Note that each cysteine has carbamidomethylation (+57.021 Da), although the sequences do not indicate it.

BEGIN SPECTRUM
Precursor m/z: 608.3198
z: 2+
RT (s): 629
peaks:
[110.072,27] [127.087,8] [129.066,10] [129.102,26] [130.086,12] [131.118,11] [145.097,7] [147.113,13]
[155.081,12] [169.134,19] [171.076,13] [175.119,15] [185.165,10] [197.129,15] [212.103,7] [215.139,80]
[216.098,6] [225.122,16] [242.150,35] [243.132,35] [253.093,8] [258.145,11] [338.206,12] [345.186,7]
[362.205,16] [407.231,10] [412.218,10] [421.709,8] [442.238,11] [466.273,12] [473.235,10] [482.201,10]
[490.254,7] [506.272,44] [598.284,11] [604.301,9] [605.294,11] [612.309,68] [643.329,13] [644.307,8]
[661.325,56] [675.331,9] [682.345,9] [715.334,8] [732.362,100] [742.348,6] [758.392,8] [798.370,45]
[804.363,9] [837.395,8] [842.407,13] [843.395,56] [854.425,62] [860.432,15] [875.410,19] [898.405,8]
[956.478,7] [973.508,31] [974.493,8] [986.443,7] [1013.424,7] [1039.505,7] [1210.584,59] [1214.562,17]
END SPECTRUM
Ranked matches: {"EILQAGNQSQK": "99%"}
Mods: none; Calculated monoisotopic mass: 1214.6255 Da; Explained intensity: 55%; Bonds covered: 8 of 10; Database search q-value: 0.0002; Protein's organism: Apis mellifera; Order not fixed by the main ion series: E1-I2, S9-Q10
Ion assignments: internal AG 129.066 | y_1-H2O 129.102 | y_1-NH3 130.086 | y_1 147.113 | a_2 215.139 | internal QS 216.098 | b_2-H2O 225.122 | internal LQ 242.150 | b_2 243.132 | y_2-NH3 258.145 | b_3-H2O 338.206 | y_3 362.205 | y_8-H2O++ 421.709 | b_4-H2O 466.273 | y_4-NH3 473.235 | y_4 490.254 | y_5 604.301 | y_6-NH3 644.307 | y_6 661.325 | y_7-NH3 715.334 | y_7 732.362 | b_8-NH3 837.395 | y_8-H2O 842.407 | y_8-NH3 843.395 | b_8 854.425 | y_8 860.432 | y_9-NH3 956.478 | y_9 973.508

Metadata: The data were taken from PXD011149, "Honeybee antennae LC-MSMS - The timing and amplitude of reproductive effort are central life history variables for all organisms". The sample under study is from Apis mellifera. The digesting enzyme was trypsin. The instrument was Q Exactive.